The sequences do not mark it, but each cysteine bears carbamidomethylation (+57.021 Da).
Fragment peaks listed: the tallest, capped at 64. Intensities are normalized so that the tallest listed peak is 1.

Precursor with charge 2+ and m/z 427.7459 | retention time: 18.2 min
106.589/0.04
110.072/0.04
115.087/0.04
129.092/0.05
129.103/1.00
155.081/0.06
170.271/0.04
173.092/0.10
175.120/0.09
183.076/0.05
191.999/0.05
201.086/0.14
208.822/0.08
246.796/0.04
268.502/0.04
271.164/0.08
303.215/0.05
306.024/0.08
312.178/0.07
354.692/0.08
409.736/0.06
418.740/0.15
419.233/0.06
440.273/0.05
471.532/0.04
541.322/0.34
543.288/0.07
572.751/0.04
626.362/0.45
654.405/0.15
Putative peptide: EALTHRK (highly likely, 85%)
Modifications: none
Error: +0.3 ppm
Intensity explained: 63%
Bond coverage: 5 of 6
Fragment matches:
m/z 110.07: Imm-H
m/z 129.10: y1-H2O
m/z 173.09: a2
m/z 183.08: b2-H2O
m/z 201.09: b2
m/z 271.16: y4++
m/z 303.22: y2
m/z 354.69: b6++
m/z 418.74: prec-H2O++
m/z 419.23: prec-NH3++
m/z 440.27: y3
m/z 541.32: y4
m/z 654.41: y5

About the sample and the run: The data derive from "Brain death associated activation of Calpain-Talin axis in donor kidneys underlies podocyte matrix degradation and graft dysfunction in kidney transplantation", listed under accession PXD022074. Sample: Homo sapiens. Sample conditions: run type: fraction series; material: kidney cortex biopsy, pooled; fraction: gel slice 13. Digest: trypsin. Instrument of acquisition: Q Exactive HF.